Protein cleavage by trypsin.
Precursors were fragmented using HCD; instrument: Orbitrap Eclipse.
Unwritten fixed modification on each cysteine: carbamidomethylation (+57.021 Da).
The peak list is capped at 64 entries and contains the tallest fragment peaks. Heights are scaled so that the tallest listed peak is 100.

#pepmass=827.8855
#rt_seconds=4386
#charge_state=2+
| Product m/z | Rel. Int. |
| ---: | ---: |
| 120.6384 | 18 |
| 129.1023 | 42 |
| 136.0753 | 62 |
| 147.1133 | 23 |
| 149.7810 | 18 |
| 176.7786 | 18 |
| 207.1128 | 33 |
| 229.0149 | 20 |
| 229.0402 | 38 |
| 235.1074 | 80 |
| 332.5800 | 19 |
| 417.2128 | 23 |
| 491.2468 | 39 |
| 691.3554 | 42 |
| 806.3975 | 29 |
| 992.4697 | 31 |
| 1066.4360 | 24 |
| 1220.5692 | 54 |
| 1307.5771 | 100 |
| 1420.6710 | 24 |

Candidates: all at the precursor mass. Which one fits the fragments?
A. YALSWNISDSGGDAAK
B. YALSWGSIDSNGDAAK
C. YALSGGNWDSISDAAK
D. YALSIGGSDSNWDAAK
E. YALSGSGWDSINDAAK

C, which is YALSGGNWDSISDAAK.

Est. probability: 0.99
Peaks accounted for:
mz,ion
129.1023,y1-H2O+
136.0753,Y immonium
147.1133,y1+
207.1128,a2+
235.1074,b2+
417.2128,b4-H2O+
491.2468,y5+
691.3554,y7+
806.3975,y8+
992.4697,y9+
1220.5692,y12+
1307.5771,y13+
1420.6710,y14+